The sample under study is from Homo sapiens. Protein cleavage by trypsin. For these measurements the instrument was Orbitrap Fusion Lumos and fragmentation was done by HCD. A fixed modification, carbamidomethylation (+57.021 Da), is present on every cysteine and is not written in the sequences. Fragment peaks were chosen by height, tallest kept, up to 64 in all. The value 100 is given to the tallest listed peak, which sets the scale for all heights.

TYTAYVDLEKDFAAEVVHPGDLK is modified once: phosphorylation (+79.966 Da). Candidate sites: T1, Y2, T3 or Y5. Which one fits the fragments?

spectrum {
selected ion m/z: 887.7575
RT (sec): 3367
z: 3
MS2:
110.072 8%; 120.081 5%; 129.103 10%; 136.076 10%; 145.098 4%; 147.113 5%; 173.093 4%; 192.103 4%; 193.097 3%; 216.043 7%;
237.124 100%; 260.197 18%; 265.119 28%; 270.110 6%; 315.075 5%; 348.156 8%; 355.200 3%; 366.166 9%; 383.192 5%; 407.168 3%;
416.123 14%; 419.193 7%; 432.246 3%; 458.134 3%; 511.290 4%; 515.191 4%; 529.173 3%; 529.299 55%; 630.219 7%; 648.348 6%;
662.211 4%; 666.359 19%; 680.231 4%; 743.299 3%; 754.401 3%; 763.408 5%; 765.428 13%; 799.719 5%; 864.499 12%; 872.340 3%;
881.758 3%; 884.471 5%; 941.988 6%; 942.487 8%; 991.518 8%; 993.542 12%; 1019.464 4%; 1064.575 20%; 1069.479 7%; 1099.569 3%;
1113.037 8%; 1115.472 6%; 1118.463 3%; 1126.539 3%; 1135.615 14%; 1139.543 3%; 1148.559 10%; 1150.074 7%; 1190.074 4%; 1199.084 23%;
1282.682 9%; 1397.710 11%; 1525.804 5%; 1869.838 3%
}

Take b(3) at 366.166, y(19)++ at 1113.037 and y(20)++ at 1148.559: this evidence fits Y5 and not T3. Putting the modification on Y5 matches b(2) at 265.119, y(20)++ at 1148.559 and y(21)++ at 1199.084; putting it on Y2 does not. Fits Y5, not T1: b(2) at 265.119, y(20)++ at 1148.559 and y(21)++ at 1199.084. The modification is placed on Y5, which gives TYTAY[+79.9663]VDLEKDFAAEVVHPGDLK.

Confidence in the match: 99%
Identified fragments:
147.113  y(1)
260.197  y(2)
432.246  y(4)
529.299  y(5)
666.359  y(6)
765.428  y(7)
864.499  y(8)
993.542  y(9)
1064.575  y(10)
1135.615  y(11)
1282.682  y(12)
1397.710  y(13)
1525.804  y(14)
763.408  y(14)++
884.471  y(16)++
941.988  y(17)++
991.518  y(18)++
1113.037  y(19)++
1148.559  y(20)++
1199.084  y(21)++
799.719  y(21)+++
265.119  b(2)
366.166  b(3)
680.231  b(5)
129.103  y(1)-H2O
511.290  y(5)-H2O
648.348  y(6)-H2O
754.401  y(14)-H2O++
1139.543  y(20)-H2O++
1190.074  y(21)-H2O++
348.156  b(3)-H2O
419.193  b(4)-H2O
237.124  a(2)
881.758  prec-H2O+++
145.098  internal TA-CO
173.093  internal TA
270.110  internal PGD
315.075  internal AY[+79.9663]
383.192  internal PGDL
407.168  internal HPGD
416.123  internal TAY[+79.9663]
458.134  internal Y[+79.9663]VD
515.191  internal TAY[+79.9663]V
529.173  internal AY[+79.9663]VD
110.072  immonium H
120.081  immonium F
136.076  immonium Y
216.043  immonium Y(ph)
942.487  y(17)++ M+1